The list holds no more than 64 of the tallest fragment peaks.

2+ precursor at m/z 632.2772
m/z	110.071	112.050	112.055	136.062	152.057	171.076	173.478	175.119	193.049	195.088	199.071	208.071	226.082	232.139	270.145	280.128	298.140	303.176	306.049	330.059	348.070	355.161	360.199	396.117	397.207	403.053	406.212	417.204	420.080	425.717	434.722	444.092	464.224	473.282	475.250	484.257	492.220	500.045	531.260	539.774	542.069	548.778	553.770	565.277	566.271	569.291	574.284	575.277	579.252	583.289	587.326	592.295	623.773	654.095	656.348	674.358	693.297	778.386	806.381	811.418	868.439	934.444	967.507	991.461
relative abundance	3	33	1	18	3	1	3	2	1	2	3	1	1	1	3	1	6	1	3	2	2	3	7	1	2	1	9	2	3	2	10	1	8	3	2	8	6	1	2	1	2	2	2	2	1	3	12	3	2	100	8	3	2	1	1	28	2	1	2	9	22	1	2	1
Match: S(ph)EVGHSNIGAGR
Assignment confidence: near certain, 99%
PTMs: phosphorylation on S1 | Chemical formula: C47H79N18O21P | Protein's organism: Alicyclobacillus acidoterrestris | Neutral mass: 1262.540 Da | Cleavage: one end was not made by the enzyme | Stretches of unproven order: none
Peaks accounted for: 110.071: immonium H | 175.119: y1+ | 195.088: internal GH | 199.071: b2-H3PO4+ | 232.139: y2+ | 298.140: b3-H3PO4+ | 303.176: y3+ | 355.161: b4-H3PO4+ | 360.199: y4+ | 396.117: b3+ | 397.207: y8-H2O++ | 406.212: y8++ | 425.717: y9-H2O++ | 434.722: y9++ | 473.282: y5+ | 475.250: y10-H2O++ | 484.257: y10++ | 492.220: b5-H3PO4+ | 539.774: y11-H2O++ | 548.778: y11++ | 579.252: b6-H3PO4+ | 583.289: p-H3PO4++ | 587.326: y6+ | 656.348: y7-H2O+ | 674.358: y7+ | 693.297: b7-H3PO4+ | 806.381: b8-H3PO4+ | 811.418: y8+ | 868.439: y9+ | 934.444: b10-H3PO4+ | 967.507: y10+ | 991.461: b11-H3PO4+

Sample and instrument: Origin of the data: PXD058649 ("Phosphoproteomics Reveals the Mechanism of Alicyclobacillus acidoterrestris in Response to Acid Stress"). The sample is from Alicyclobacillus acidoterrestris. The sample: material: cells; medium: AAM medium. For digestion, trypsin was used. Instrument and fragmentation method: Q Exactive HF, HCD.